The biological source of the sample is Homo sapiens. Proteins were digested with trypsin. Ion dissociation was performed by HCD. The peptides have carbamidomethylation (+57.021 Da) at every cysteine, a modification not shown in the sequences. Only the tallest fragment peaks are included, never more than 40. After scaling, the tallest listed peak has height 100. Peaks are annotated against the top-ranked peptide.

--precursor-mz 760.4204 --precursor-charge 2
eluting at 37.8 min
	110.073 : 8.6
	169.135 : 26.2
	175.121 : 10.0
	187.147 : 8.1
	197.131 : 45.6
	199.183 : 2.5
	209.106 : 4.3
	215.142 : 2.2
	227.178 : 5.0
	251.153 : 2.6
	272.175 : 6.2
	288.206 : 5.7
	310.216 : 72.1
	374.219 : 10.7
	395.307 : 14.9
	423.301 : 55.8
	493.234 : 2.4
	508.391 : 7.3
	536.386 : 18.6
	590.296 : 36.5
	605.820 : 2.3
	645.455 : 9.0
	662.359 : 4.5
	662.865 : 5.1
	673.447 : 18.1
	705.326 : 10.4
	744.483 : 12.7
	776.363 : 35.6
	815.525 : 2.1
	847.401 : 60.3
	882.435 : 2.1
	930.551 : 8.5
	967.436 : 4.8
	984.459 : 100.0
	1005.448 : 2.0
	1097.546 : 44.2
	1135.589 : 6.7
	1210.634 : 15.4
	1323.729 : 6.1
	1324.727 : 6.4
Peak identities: y1+ (175.121), y3+ (374.219), y5+ (590.296), y6+ (705.326), y7+ (776.363), y8+ (847.401), y9+ (984.459), y10+ (1097.546), y11+ (1210.634), y11++ (605.820), y12+ (1323.729), y12++ (662.359), b2+ (197.131), b3+ (310.216), b4+ (423.301), b5+ (536.386), b6+ (673.447), b7+ (744.483), b8+ (815.525), b9+ (930.551), y9-NH3+ (967.436), a2+ (169.135), a4+ (395.307), a5+ (508.391), a6+ (645.455), internal LL-CO (199.183), internal HA (209.106), internal LL (227.178), internal LH (251.153), immonium H (110.073), y12++ M+1 (662.865), y12+ M+1 (1324.727)
First choice: PVLLLHAADSEAQR (99%)
Modifications: none | Calculated monoisotopic mass: 1518.8154 Da | From protein: Interleukin-17 receptor E (IL17RE, Q8NFR9) | Order taken from the database: P1-V2, S10-E11, A12-Q13